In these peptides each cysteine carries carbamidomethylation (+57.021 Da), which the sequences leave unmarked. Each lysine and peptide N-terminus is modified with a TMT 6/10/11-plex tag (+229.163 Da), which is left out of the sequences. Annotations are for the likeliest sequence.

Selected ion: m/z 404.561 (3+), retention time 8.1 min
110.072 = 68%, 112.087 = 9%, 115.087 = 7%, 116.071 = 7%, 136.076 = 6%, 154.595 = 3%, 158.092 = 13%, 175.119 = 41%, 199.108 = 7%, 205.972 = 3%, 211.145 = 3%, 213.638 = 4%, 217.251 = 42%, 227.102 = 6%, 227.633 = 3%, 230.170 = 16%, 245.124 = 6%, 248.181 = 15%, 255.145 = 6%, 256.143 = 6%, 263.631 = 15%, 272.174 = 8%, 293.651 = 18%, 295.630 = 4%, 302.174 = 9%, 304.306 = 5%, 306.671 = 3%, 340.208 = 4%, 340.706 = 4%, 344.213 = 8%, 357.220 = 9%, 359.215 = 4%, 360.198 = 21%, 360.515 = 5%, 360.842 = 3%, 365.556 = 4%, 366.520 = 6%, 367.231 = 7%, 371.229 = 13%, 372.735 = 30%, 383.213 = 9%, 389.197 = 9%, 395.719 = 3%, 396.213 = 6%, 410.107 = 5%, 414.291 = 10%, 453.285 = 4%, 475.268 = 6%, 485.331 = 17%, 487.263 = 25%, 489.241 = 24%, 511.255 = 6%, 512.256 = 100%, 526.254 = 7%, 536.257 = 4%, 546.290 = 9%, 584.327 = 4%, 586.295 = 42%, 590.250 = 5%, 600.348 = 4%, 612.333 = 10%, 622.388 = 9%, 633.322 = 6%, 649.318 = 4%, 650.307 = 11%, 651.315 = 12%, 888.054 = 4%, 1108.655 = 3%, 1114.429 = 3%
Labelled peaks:
110.072	imm. H
112.087	imm. R-NH3
158.092	y1-NH3
175.119	y1
227.633	b2 2+
230.170	tag ion
255.145	y2-NH3
256.143	b3 2+
272.174	y2
302.174	internal TIS
306.671	b4 2+
367.231	b1
487.263	y4
600.348	y5
612.333	b4
Best hit: HSGTISQPR (0.99)
PTMs: only the fixed ones | Formula: C48[13C]4H87N16[15N]O16 | Monoisotopic mass: 1210.6621 Da | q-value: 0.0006 | Measured neutral mass: 1210.661 Da | Residues the ladder does not order: S6-Q7

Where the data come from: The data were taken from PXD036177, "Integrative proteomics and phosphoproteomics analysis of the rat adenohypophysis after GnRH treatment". The sample was taken from Rattus norvegicus. The sample: material: adenohypophysis; multiplexed conditions: negative control and GnRH (gonadorelin) treated. The proteins underwent trypsin digestion. Mass spectrometer Q Exactive HF, fragmentation HCD.